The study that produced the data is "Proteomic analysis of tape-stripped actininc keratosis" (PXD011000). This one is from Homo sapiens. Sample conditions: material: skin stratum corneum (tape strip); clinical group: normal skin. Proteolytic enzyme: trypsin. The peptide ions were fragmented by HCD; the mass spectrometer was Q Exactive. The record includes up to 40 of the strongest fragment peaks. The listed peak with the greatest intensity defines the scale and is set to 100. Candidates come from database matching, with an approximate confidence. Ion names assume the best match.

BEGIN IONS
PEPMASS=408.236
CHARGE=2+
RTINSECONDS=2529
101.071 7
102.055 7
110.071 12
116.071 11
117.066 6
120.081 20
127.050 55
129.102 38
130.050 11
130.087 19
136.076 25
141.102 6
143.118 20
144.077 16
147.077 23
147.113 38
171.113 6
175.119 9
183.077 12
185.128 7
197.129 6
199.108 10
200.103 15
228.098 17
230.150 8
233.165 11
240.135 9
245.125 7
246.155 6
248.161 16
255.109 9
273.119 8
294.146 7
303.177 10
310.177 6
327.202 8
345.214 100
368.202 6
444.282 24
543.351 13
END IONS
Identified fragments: y1 = 147.113, y2 = 248.161, y3 = 345.214, y4 = 444.282, y5 = 543.351, b2 = 273.119, y1-H2O = 129.102, y1-NH3 = 130.087, y2-H2O = 230.150, y3-H2O = 327.202, b2-H2O = 255.109, a1 = 144.077, a2 = 245.125, int(PT-CO) = 171.113, int(VP) = 197.129, int(PT) = 199.108
Candidate: (+57.02)-NTVVPTK
Estimated probability: 75%
Not ruled out: none